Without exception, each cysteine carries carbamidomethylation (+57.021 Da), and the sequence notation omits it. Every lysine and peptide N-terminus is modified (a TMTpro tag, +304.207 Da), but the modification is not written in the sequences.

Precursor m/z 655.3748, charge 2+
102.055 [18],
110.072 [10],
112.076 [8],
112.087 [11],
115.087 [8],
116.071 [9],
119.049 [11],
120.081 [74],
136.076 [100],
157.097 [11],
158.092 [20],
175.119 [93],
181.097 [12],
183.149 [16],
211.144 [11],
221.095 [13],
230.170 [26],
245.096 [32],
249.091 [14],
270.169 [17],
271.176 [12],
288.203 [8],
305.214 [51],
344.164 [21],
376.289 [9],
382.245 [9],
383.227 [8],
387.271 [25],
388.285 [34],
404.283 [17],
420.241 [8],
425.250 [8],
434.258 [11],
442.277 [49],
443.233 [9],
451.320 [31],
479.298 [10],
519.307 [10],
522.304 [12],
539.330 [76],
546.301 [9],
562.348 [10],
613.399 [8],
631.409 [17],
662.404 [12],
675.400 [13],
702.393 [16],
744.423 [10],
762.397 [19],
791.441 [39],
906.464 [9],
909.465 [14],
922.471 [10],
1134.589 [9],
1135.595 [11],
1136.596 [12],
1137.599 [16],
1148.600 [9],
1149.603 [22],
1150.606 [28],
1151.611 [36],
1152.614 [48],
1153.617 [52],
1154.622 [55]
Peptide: VDENFLLR [confident, 99%]
Chemical formula: C53[13C]7H97N13[15N]2O17 | Calculated monoisotopic mass: 1308.7362 Da | Error: -0.9 ppm | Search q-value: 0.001 | Measured neutral mass: 1308.735 Da | Order not shown by the fragments: none
Labelled peaks: 175.119 [y1] | 288.203 [y2] | 662.404 [y5] | 791.441 [y6] | 906.464 [y7] | 404.283 [b1] | 519.307 [b2] | 762.397 [b4] | 909.465 [b5] | 158.092 [y1-NH3] | 271.176 [y2-NH3] | 376.289 [a1] | 102.055 [Imm-E] | 112.087 [Imm-R-NH3] | 120.081 [Imm-F] | 305.214 [whole tag]

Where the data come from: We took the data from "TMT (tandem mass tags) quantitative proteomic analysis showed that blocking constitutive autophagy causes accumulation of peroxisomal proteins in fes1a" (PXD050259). Sample source (organism): Arabidopsis thaliana. Nine-day-old seedlings were lysed in SDT buffer, digested with trypsin by FASP, and 100 µg peptides per sample were TMT-labelled. The pooled peptides were fractionated and analysed by LC-MS/MS on a Q Exactive HF. Sample conditions: material: seedlings; medium: MS solid medium. Peptides were produced with trypsin as the protease. Setup: Q Exactive HF, HCD.